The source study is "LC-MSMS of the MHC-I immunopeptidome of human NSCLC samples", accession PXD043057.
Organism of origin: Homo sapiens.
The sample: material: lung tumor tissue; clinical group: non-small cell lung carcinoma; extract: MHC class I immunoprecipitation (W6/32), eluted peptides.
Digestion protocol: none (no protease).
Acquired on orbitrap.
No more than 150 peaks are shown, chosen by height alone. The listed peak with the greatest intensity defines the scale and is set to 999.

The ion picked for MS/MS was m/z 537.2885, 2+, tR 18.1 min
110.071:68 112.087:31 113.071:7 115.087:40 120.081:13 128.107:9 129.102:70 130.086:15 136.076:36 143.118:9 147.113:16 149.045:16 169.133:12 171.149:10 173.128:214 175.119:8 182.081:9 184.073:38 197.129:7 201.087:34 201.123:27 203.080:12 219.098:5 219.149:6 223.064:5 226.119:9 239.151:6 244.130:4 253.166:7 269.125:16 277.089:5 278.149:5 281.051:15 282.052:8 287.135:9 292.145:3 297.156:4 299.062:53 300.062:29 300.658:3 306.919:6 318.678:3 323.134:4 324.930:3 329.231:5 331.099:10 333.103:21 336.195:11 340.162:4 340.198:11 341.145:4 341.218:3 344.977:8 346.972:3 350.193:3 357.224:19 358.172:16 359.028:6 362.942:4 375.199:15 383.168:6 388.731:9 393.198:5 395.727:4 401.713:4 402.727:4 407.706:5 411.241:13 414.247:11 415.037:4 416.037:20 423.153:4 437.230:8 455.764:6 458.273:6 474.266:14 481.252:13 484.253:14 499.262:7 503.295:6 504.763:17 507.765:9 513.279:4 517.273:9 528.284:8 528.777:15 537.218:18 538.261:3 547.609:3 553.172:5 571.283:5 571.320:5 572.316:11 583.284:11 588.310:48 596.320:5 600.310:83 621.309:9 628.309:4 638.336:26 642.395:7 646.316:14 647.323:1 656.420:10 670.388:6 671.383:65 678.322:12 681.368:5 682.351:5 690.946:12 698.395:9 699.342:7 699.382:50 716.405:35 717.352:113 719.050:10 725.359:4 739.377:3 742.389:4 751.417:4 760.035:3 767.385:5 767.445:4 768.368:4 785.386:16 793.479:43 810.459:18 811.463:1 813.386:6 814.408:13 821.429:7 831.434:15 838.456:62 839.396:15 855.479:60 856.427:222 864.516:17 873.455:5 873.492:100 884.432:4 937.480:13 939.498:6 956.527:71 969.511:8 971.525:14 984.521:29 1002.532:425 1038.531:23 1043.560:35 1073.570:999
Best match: SIRENVREA (almost certain)
Chemical formula: C43H76N16O16
Calculated monoisotopic mass: 1072.5625 Da
Error: -0.1 ppm
Matched intensity: 56%
Cleavages seen: 7 of 8
Protein: Sodium bicarbonate cotransporter 3 (SLC4A7, Q9Y6M7)
Residues: 203-211
Protein's organism: Homo sapiens
Precursor neutral mass: 1072.562 Da
Order not shown by the fragments: S1-I2
Fragment matches: 1073.570 precursor, 856.427 y7-NH3, 173.128 a2, 717.352 y6, 600.310 b5, 956.527 a8, 671.383 a6, 838.456 b7-NH3, 855.479 b7, 699.382 b6, 588.310 y5, 201.087 y2-H2O, 112.087 immonium R-NH3, 984.521 b8, 201.123 b2, 357.224 b3, 358.172 y3-NH3, 528.777 precursor-NH3++, 375.199 y3, 474.266 y4, 484.253 b8-NH3++, 340.198 b3-NH3, 583.284 b5-NH3, 572.316 a5, 528.284 precursor-H2O++, 969.511 y8-NH3, 437.230 y7++, 699.342 y6-H2O, 499.262 int. RENV, 681.368 b6-H2O, 571.283 y5-NH3, 219.098 y2, 682.351 b6-NH3, 329.231 a3, 873.455 y7, 513.279 int. IREN, 300.658 b5++, 292.145 b5-NH3++, 350.193 b6++